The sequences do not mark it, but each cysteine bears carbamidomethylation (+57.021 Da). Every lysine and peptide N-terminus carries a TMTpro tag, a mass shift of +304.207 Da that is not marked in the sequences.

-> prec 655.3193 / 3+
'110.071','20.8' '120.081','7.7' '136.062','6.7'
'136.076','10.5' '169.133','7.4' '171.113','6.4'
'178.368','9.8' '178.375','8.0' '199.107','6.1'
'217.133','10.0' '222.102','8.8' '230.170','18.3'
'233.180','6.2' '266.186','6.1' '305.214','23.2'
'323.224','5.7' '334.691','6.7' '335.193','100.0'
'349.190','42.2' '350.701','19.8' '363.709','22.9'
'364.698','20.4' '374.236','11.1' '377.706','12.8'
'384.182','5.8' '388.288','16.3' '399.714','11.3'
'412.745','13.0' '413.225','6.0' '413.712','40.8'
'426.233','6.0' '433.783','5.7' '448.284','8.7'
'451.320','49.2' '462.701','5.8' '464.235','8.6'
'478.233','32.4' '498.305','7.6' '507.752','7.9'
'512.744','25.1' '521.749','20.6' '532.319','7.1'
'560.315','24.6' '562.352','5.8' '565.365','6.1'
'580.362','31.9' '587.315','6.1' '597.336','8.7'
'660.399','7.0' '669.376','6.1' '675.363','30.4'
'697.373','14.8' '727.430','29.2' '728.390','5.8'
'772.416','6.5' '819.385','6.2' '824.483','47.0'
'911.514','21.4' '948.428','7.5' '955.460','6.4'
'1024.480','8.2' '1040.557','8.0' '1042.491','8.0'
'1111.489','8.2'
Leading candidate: S(ph)WHEESPFEK
ID confidence: 0.99
Matched intensity: 46%
Bonds covered: 6 of 9
Species: Mus musculus
Fragment matches:
'110.071','20.8' [immonium H] '120.081','7.7' [immonium F] '136.062','6.7' [n/a]
'136.076','10.5' [n/a] '169.133','7.4' [n/a] '171.113','6.4' [n/a]
'178.368','9.8' [n/a] '178.375','8.0' [n/a] '199.107','6.1' [n/a]
'217.133','10.0' [n/a] '222.102','8.8' [n/a] '230.170','18.3' [n/a]
'233.180','6.2' [n/a] '266.186','6.1' [n/a] '305.214','23.2' [whole tag]
'323.224','5.7' [n/a] '334.691','6.7' [n/a] '335.193','100.0' [n/a]
'349.190','42.2' [b3-H3PO4++] '350.701','19.8' [n/a] '363.709','22.9' [n/a]
'364.698','20.4' [n/a] '374.236','11.1' [n/a] '377.706','12.8' [n/a]
'384.182','5.8' [n/a] '388.288','16.3' [n/a] '399.714','11.3' [n/a]
'412.745','13.0' [y4++] '413.225','6.0' [n/a] '413.712','40.8' [b4-H3PO4++]
'426.233','6.0' [n/a] '433.783','5.7' [n/a] '448.284','8.7' [n/a]
'451.320','49.2' [y1+] '462.701','5.8' [b4++] '464.235','8.6' [n/a]
'478.233','32.4' [b5-H3PO4++] '498.305','7.6' [n/a] '507.752','7.9' [n/a]
'512.744','25.1' [n/a] '521.749','20.6' [b6-H3PO4++] '532.319','7.1' [n/a]
'560.315','24.6' [b2-H3PO4+] '562.352','5.8' [y2-H2O+] '565.365','6.1' [n/a]
'580.362','31.9' [y2+] '587.315','6.1' [n/a] '597.336','8.7' [n/a]
'660.399','7.0' [n/a] '669.376','6.1' [n/a] '675.363','30.4' [n/a]
'697.373','14.8' [b3-H3PO4+] '727.430','29.2' [y3+] '728.390','5.8' [n/a]
'772.416','6.5' [n/a] '819.385','6.2' [n/a] '824.483','47.0' [y4+]
'911.514','21.4' [y5+] '948.428','7.5' [n/a] '955.460','6.4' [b5-H3PO4+]
'1024.480','8.2' [n/a] '1040.557','8.0' [y6+] '1042.491','8.0' [b6-H3PO4+]
'1111.489','8.2' [n/a]

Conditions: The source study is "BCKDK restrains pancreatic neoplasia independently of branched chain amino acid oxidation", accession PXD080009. Sample species: Mus musculus. Experimental condition: material: pancreas tissue; extract: phosphopeptide enrichment (Fe-NTA). Digestion protease: trypsin. The peptide ions were fragmented by HCD; the mass spectrometer was Orbitrap Fusion Lumos.